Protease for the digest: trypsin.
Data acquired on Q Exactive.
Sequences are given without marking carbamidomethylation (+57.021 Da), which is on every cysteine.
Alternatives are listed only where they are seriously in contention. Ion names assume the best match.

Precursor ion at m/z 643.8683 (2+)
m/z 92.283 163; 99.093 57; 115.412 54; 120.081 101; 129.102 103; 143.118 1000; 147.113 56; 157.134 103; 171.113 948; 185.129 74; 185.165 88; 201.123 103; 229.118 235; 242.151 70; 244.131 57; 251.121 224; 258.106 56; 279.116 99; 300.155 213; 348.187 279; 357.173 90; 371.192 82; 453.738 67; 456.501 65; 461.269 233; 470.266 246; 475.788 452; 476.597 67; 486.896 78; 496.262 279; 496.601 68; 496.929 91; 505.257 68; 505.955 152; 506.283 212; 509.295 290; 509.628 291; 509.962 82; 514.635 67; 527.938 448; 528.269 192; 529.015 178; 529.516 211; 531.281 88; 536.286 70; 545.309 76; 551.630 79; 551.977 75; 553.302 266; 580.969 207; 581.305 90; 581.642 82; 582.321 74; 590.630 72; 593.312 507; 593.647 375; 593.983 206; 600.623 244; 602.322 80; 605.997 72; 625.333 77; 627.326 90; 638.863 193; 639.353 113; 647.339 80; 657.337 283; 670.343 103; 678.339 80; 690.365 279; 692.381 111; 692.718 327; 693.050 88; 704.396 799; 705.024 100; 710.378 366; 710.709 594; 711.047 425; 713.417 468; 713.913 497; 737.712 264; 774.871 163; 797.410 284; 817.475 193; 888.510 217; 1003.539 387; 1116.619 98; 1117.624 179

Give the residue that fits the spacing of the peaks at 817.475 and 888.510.
The step is 71.035; alanine (A) has residue mass 71.037 and matches it.

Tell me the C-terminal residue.
The residue is lysine (K).

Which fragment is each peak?
y1-H2O (129.102), a2 (143.118), y1 (147.113), b2 (171.113), int ALG (242.151), y2-NH3 (244.131), int LDA (300.155), y3 (348.187), y4 (461.269), b5 (470.266), y7 (704.396), y8 (817.475), y9 (888.510), y10 (1003.539), y11 (1116.619)

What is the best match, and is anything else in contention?
AVLDALGSVLSNK 0.99

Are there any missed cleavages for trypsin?
It has none.

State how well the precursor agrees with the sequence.
Compared with the calculated m/z (643.8694), the error amounts to -1.6 ppm.

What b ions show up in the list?
b2 and b5.

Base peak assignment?
Assignment for m/z 143.118: a2, i.e. the first 2 residues (AV), charge 1+, minus CO.